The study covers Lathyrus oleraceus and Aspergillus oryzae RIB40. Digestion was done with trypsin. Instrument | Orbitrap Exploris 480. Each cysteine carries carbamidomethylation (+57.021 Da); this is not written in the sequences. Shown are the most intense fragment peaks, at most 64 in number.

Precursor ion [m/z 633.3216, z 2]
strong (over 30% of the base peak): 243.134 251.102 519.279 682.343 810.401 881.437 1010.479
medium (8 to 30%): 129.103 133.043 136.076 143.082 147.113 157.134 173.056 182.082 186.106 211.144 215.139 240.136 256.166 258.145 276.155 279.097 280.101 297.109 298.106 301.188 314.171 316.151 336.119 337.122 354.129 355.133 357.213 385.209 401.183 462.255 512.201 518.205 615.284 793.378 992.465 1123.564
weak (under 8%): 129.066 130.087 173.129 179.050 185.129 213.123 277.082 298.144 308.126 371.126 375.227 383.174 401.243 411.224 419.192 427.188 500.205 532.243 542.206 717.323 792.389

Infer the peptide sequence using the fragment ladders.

The precursor at m/z 633.3216 with charge 2+ has a neutral mass of 1264.629 Da.

Series: y; read from: C-terminus; start: water plus a proton (19.018):
y1 147.113: +128.095 = K
y2 276.155: +129.042 = E
y3 375.227: +99.072 = V
y4 462.255: +87.028 = S
y5 519.279: +57.024 = G
y6 682.343: +163.064 = Y
y7 810.401: +128.058 = Q
y8 881.437: +71.036 = A
y9 1010.479: +129.042 = E
y10 1123.564: +113.085 = L/I
Subtract the last y ion from the whole peptide (MH+): 142.07 = perhaps A + A

With a proton (1.007) as the starting point, the b ladder from the N-terminus reads:
b2 143.082: +142.075 = perhaps A + A
b3 256.166: +113.084 = L/I
b4 385.209: +129.043 = E

What the steps support is [142.075 Da]LEAQYGSVEK; they leave the rest open. Read L as L or I.

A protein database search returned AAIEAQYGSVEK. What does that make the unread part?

142.075 = AA (calculated 142.074)
Peptide mass: 1264.630 Da (calculated).

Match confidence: 99%
Peaks accounted for: {"y1 +K": 147.113, "y2 +E": 276.155, "y3 +V": 375.227, "y4 +S": 462.255, "y5 +G": 519.279, "y6 +Y": 682.343, "y7 +Q": 810.401, "y8 +A": 881.437, "y9 +E": 1010.479, "y10 +I": 1123.564, "b2 +AA": 143.082, "b3 +I": 256.166, "b4 +E": 385.209, "y1-H2O": 129.103, "y1-NH3": 130.087, "y2-H2O": 258.145, "y3-H2O": 357.213, "y7-H2O": 792.389, "y7-NH3": 793.378, "y9-H2O": 992.465, "int(AI-CO)": 157.134, "int(AI)": 185.129, "int(IE-CO)": 215.139, "int(IE)": 243.134, "int(YGS)": 308.126, "int(AIE)": 314.171, "int(SVE)": 316.151, "immonium Y": 136.076}